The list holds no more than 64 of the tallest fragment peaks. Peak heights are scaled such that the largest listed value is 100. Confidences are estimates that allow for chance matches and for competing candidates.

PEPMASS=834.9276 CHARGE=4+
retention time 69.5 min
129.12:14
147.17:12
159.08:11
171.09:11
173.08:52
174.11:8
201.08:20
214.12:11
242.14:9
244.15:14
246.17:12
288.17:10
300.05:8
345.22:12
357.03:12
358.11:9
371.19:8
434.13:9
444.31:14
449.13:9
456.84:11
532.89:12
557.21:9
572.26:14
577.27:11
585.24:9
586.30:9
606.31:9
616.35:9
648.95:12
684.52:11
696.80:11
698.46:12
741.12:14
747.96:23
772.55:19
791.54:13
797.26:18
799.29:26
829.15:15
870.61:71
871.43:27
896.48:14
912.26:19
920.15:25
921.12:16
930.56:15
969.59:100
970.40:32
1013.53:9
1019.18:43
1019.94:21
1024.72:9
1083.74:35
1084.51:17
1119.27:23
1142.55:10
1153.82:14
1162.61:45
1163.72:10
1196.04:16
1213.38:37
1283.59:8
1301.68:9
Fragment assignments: 147.17: y1, 246.17: y2, 345.22: y3, 444.31: y4, 572.26: y5, 930.56: y8, 1142.55: y10, 870.61: y15++, 920.15: y16++, 969.59: y17++, 1019.18: y18++, 1083.74: y19++, 1119.27: y20++, 1162.61: y21++, 1213.38: y22++, 201.08: b2, 557.21: b5, 799.29: b7, 1013.53: b9, 129.12: y1-H2O, 1283.59: b12-NH3, 173.08: a2
Possible identities:
#1 TVNELQNLTSAEVVVPRDQTPDENDQVVVK: 0.99
Formula: C141H234N40O53 | Precursor mass error: -1.0 ppm | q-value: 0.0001 | Measured neutral mass: 3335.681 Da

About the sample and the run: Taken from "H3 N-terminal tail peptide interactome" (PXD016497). Sample origin: Xenopus laevis. The study asks why the histone variant H3.3, and in particular its serine 31, is required for Xenopus gastrulation. Biotinylated H3.3 N-terminal tail peptides (wild type, S31A, phospho-mimic S31D) were used as baits in pull-downs from interphase or mitotic Xenopus egg extracts to identify proteins attracted or repelled by the S31 change. Conditions of this sample: material: egg extract; extract: biotinylated H3.3 N-terminal tail peptide pull-down, streptavidin beads. For digestion, trypsin was used. Fragmentation: HCD; instrument: Orbitrap Fusion. MS2 resolution: low (0.5 m/z tolerance).